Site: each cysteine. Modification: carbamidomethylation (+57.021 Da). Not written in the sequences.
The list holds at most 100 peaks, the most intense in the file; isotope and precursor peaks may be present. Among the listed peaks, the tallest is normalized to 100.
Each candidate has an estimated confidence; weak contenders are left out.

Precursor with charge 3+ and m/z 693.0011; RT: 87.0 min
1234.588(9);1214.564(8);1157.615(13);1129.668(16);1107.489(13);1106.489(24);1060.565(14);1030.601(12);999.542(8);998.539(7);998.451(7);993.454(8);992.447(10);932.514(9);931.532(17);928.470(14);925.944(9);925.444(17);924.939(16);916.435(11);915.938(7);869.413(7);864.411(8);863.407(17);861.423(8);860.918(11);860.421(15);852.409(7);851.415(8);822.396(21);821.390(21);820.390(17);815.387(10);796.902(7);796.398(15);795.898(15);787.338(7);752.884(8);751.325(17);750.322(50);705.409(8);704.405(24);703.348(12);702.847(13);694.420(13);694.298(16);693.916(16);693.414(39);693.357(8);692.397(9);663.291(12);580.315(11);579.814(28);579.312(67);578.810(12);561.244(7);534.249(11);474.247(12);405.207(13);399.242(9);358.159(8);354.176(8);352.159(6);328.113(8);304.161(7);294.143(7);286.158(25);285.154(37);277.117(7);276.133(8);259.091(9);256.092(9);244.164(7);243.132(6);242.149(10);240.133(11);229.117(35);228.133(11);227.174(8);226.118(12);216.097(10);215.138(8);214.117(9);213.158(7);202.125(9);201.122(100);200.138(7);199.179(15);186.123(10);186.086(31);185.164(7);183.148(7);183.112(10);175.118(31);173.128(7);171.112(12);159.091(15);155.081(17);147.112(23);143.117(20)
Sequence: DLEESVGLKNELSEETER (99%)
Formula: C85H141N23O37 | Mass error: -2.1 ppm | Matched intensity: 37% | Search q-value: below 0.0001
Assignments: y1 = 175.118, a2 = 201.122, a2 13C = 202.125, b2 = 229.117, y2 = 304.161, b3 = 358.159, y3 = 405.207, y4 = 534.249, y5 = 663.291, y12^2 = 702.847, y12^2 13C = 703.348, y6 = 750.322, y6 13C = 751.325, y14^2 = 795.898, y14^2 13C = 796.398, y14^2 13C2 = 796.902, y15-18^2 = 851.415, y15^2 = 860.421, y15^2 13C = 860.918, y15^2 13C2 = 861.423, y7 = 863.407, y7 13C = 864.411, y16-18^2 = 915.938, y16-17^2 = 916.435, y16^2 = 924.939, y16^2 13C = 925.444, y16^2 13C2 = 925.944, y8 = 992.447, y8 13C = 993.454, y9 = 1106.489, y9 13C = 1107.489, y10 = 1234.588

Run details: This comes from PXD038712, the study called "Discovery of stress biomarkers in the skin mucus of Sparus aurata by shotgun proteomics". The sample analysed here came from Sparus aurata. Sample details: material: skin mucus; treatment: hypoxia. Digestion protease: trypsin. Spectra were acquired on Q Exactive.